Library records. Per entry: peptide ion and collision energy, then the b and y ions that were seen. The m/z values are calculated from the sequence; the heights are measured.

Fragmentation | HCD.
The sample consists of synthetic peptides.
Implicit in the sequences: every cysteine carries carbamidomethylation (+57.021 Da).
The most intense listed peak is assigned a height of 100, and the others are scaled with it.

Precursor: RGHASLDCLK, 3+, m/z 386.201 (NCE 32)
147.113:19 y1+
176.098:45 b3++
211.617:14 b4++
214.130:11 b2+
255.133:27 b5++
260.197:11 y2+
311.675:3 b6++
351.189:100 b3+
369.188:38 b7++
403.707:5 y7++
420.228:27 y3+
422.226:12 b4+
449.203:3 b8++
500.748:2 y9++
509.258:30 b5+
535.254:27 y4+
622.342:4 b6+
648.339:18 y5+
735.371:22 y6+
737.369:27 b7+
806.408:8 y7+
897.400:2 b8+

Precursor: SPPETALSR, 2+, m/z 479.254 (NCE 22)
185.092:37 b2+
262.151:1 y2+
282.145:2 b3+
375.235:2 y3+
387.211:39 y7++
411.187:2 b4+
435.738:33 y8++
446.272:3 y4+
547.320:6 y5+
676.362:5 y6+
773.415:100 y7+

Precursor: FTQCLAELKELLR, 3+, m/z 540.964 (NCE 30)
175.119:12 y1+
249.123:31 b2+
288.203:5 y2+
329.716:5 y5++
386.258:21 y6++
401.287:10 y3+
450.779:6 y7++
486.298:23 y8++
530.330:29 y4+
537.213:1 b4+
542.840:27 y9++
622.855:100 y10++
658.425:23 y5+
686.884:85 y11++
737.408:91 y12++
771.509:17 y6+
900.551:17 y7+
971.588:23 y8+
1084.672:12 y9+
1244.703:9 y10+

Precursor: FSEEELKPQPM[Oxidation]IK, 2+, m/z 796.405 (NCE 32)
147.113:15 y1+
235.108:18 b2+
260.197:15 y2+
364.150:12 b3+
407.232:5 y3+
429.249:3 y7++
485.791:3 y8++
493.193:19 b4+
504.285:77 y4+
550.313:5 y9++
614.834:6 y10++
622.235:19 b5+
679.355:9 y11++
722.871:17 y12++
729.396:100 y6+
735.320:14 b6+
857.491:36 y7+
863.415:4 b7+
960.467:3 b8+
970.575:24 y8+
1088.526:16 b9+
1099.618:16 y9+
1228.661:10 y10+
1332.614:3 b11+
1357.703:5 y11+

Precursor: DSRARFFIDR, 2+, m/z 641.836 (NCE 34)
175.119:100 y1+
290.146:2 y2+
359.167:2 b3+
403.230:1 y3+
497.267:6 b8++
550.298:2 y4+
554.780:21 b9++
584.323:20 y9++
697.367:3 y5+
924.505:1 y7+
993.526:3 b8+
1108.553:10 b9+

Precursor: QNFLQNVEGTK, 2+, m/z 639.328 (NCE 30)
147.113:19 y1+
243.109:39 b2+
248.160:9 y2+
305.182:46 y3+
388.201:3 y7++
390.177:24 b3+
434.225:40 y4+
444.743:6 y8++
503.261:7 b4+
518.277:5 y9++
533.293:19 y5+
575.299:1 y10++
631.320:9 b5+
647.336:78 y6+
775.394:100 y7+
888.479:71 y8+
1035.547:52 y9+
1131.543:3 b10+
1149.590:11 y10+

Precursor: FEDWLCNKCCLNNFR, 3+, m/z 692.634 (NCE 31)
175.119:18 y1+
277.118:60 b2+
322.187:10 y2+
392.145:56 b3+
436.230:13 y3+
492.213:3 y7++
550.273:39 y4+
556.260:15 y8++
578.225:3 b4+
613.282:23 y9++
663.357:28 y5+
691.309:4 b5+
749.839:82 y11++
823.388:53 y6+
842.879:42 y12++
900.392:100 y13++
964.914:33 y14++
983.419:84 y7+
1111.514:16 y8+
1225.557:23 y9+
1385.587:22 y10+

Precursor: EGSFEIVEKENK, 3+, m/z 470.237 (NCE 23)
147.113:1 y1+
259.650:2 y4++
261.156:5 y2+
324.172:4 y5++
373.706:21 y6++
390.198:2 y3+
430.248:52 y7++
494.769:100 y8++
518.293:3 y4+
568.303:47 y9++
611.819:24 y10++
640.330:10 y11++
647.336:6 y5+
746.404:6 y6+
859.488:2 y7+

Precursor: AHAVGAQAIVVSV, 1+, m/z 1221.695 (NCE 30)
209.103:19 b2+
280.140:45 b3+
379.209:30 b4+
436.230:17 b5+
507.267:35 b6+
635.326:54 b7+
706.363:100 b8+
819.447:89 b9+
918.516:84 b10+
1017.584:47 b11+

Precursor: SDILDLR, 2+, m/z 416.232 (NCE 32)
175.119:16 y1+
203.066:19 b2+
288.203:100 y2+
316.150:5 b3+
403.230:28 y3+
516.314:47 y4+
629.398:32 y5+
744.425:7 y6+

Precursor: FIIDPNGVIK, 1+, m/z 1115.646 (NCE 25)
260.197:1 y2+
261.160:3 b2+
416.287:3 y4+
489.271:2 b4+
627.382:100 y6+
742.409:10 y7+
757.388:3 b7+
855.493:5 y8+
856.456:19 b8+
969.540:9 b9+